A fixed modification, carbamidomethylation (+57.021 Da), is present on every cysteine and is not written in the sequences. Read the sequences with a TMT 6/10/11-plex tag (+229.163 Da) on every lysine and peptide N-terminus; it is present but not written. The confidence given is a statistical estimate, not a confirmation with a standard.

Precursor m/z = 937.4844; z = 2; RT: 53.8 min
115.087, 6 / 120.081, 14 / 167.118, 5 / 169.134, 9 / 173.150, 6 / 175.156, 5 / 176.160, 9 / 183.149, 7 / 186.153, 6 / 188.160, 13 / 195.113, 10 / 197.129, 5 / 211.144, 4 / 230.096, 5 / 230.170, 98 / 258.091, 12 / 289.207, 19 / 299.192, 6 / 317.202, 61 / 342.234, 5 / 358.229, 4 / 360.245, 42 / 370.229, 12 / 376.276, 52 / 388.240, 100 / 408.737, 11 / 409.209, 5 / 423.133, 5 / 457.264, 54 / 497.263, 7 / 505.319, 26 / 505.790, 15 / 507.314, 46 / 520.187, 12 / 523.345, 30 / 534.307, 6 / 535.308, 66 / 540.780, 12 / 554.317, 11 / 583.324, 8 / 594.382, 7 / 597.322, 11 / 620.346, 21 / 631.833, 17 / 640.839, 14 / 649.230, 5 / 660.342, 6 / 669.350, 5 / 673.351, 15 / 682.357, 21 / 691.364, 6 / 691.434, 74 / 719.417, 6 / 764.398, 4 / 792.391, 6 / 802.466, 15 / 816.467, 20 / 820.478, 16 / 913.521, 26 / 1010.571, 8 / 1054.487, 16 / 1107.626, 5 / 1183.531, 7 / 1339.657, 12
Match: SAFPCFDEPAFK - confident, 99%
Modifications: only the fixed ones | Explained intensity: 63% | Bonds covered: 9 of 11 | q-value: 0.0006 | Source protein: Leucyl-cystinyl aminopeptidase (Lnpep, Q8C129) | Species: Mus musculus | Observed mass: 1872.954 Da | Residues the ladder does not order: P4-C5, F6-D7
Ion assignments:
120.081: imm. F
230.096: internal PC-CO
230.170: intact tag
258.091: internal PC
289.207: a1
317.202: b1
360.245: a2
370.229: b2-H2O
376.276: y1
388.240: b2
423.133: internal CFD
507.314: a3
520.187: internal PCFD
523.345: y2
535.308: b3
594.382: y3
649.230: internal PCFDE
691.434: y4
764.398: a5
792.391: b5
802.466: y5-H2O
820.478: y5
1054.487: b7
1183.531: b8
1339.657: y9

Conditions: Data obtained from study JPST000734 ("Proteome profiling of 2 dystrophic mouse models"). Sample origin: Mus musculus. The sample: strain: C57BL/6 background; material: tibialis anterior muscle; health: mixed: healthy and Duchenne muscular dystrophy models; time: 16 weeks of age; multiplexed genotypes: wild type, mdx, mdx52 (3 mice each); fraction: IEF fraction 46. Digestion: trypsin. Tandem mass spectra were obtained on Q Exactive by means of HCD fragmentation.